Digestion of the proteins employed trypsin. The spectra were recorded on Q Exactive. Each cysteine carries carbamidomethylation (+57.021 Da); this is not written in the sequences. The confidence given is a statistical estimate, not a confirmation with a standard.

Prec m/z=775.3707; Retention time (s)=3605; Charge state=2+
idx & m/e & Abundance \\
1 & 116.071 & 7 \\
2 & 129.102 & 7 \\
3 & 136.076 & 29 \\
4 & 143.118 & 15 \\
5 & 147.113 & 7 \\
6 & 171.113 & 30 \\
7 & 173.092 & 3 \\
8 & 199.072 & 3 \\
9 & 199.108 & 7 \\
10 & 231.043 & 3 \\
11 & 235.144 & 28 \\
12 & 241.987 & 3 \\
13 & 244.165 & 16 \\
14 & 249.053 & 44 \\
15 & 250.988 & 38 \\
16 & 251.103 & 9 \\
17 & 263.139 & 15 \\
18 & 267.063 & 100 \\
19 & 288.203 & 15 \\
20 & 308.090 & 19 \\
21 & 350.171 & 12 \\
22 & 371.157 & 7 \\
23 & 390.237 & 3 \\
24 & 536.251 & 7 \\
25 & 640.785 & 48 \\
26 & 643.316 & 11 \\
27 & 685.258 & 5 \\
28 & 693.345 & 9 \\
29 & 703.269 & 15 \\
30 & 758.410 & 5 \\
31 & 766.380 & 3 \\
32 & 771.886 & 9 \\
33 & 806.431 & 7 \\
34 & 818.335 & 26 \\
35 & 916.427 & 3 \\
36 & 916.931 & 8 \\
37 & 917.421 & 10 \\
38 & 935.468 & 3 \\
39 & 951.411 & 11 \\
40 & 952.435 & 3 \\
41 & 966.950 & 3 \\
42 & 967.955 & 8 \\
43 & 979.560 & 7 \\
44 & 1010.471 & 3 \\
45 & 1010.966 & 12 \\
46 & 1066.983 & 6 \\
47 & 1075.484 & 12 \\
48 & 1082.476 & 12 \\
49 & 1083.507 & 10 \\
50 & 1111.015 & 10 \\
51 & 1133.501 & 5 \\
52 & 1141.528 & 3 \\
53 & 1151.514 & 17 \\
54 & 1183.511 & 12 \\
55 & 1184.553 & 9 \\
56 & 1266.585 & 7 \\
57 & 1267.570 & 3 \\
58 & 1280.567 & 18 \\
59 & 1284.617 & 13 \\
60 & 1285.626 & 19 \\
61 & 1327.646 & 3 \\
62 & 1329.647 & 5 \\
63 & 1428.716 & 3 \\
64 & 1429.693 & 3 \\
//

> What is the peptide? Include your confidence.
IGVPTMSNDVCQTK
ID confidence: high, 99%

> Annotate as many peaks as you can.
[(640.785, "y11(2+)"), (171.113, "b2"), (1280.567, "y11"), (143.118, "a2"), (1183.511, "y10"), (129.102, "y1-18"), (536.251, "y4"), (147.113, "y1")]

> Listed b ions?
b2.

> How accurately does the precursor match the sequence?
With a calculated m/z of 775.3711, the error comes to -0.5 ppm.

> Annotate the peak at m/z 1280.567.
The peak at m/z 1280.567 belongs to y11, i.e. the last 11 residues (PTMSNDVCQTK), charge 1+.

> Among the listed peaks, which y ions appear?
y1, y4, y10 and y11.